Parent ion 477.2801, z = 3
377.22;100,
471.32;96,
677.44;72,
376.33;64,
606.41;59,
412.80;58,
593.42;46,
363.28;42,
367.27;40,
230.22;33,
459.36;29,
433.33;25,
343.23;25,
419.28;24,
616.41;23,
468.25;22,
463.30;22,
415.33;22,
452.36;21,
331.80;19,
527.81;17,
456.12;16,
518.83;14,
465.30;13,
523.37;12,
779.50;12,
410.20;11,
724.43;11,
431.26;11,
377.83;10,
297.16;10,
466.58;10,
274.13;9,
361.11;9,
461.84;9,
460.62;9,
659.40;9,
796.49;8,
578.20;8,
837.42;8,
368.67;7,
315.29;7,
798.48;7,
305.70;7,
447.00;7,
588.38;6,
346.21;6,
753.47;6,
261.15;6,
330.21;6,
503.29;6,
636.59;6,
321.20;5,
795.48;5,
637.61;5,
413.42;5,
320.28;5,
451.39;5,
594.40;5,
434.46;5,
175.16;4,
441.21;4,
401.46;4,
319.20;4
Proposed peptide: [+229.1629]-LHLC[+57.0215]AETK[+229.1629], probability 99%
Formula: C57[13C]8H110N14[15N]2O17S
Calculated monoisotopic mass: 1428.8165 Da
Error: +1.4 ppm
Intensity explained: 63%
Bond coverage: 5 of 7
Taxon: Homo sapiens
Neutral mass: 1428.818 Da
Order not shown by the fragments: H2-L3, E6-T7
Ion assignments: 297.16: b3++ | 315.29: a1 | 343.23: b1 | 363.28: y7+++ | 376.33: y1 | 377.22: b4++ | 410.20: y5-H2O++ | 412.80: b5++ | 419.28: y5++ | 452.36: a2 | 459.36: y2-H2O | 468.25: b6-H2O++ | 471.32: precursor-H2O+++ | 518.83: b7-H2O++ | 527.81: b7++ | 588.38: y3-H2O | 593.42: b3 | 594.40: b3 isotope | 606.41: y3 | 659.40: y4-H2O | 677.44: y4 | 753.47: b4 | 837.42: y5

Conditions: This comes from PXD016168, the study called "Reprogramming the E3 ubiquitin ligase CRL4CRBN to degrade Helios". The specimen is from Homo sapiens. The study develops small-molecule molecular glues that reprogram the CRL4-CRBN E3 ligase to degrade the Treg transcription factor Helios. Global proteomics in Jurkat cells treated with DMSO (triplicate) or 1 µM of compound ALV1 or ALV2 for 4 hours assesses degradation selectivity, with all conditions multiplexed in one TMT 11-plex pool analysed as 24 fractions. Sample details: run type: fraction series; strain: Jurkat; material: cells; health: T-cell acute lymphoblastic leukemia cell line; time: 4 hours; tmt channels: vehicle (DMSO) x3, ALV1 1 µM, ALV2 1 µM; fraction: 9. Enzymatic digestion was performed using trypsin. The fragmentation method was CID, and the measurements were made on Orbitrap Fusion Lumos. Fragments were measured at unit resolution, so match them within 0.5 m/z.